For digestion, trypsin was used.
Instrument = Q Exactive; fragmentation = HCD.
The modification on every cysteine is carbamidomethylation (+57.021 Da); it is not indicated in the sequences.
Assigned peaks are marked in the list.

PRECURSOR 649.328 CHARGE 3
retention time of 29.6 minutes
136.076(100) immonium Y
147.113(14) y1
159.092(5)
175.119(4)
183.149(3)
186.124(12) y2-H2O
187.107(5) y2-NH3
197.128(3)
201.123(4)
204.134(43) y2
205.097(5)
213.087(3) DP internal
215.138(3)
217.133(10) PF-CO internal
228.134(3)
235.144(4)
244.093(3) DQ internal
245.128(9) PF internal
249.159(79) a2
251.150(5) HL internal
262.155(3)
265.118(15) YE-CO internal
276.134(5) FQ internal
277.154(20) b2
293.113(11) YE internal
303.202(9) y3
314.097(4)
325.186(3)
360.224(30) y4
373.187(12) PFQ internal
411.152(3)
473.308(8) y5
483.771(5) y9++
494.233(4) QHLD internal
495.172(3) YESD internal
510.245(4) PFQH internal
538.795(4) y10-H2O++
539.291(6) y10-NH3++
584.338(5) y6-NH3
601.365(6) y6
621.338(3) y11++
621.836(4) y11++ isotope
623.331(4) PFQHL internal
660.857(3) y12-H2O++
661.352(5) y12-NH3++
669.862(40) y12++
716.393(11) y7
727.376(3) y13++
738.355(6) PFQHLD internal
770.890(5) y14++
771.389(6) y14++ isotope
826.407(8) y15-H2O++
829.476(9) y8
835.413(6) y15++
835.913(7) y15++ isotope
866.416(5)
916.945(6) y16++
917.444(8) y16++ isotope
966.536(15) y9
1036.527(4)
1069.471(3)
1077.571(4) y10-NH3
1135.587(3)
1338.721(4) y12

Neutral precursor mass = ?
1944.962 Da, obtained as 3 × (m/z − 1.00728).

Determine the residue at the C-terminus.
Residue: lysine (K).

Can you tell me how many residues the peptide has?
Length: 17 residues.

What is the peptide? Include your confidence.
IYESDPFQHLDQIGVGK, very high

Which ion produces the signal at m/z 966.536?
m/z 966.536 is labelled y9, which refers to the last 9 residues (HLDQIGVGK), charge 1+.

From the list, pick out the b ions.
b2.

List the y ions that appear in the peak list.
y1, y2, y3, y4, y5, y6, y7, y8, y9, y11, y12, y13, y14, y15 and y16.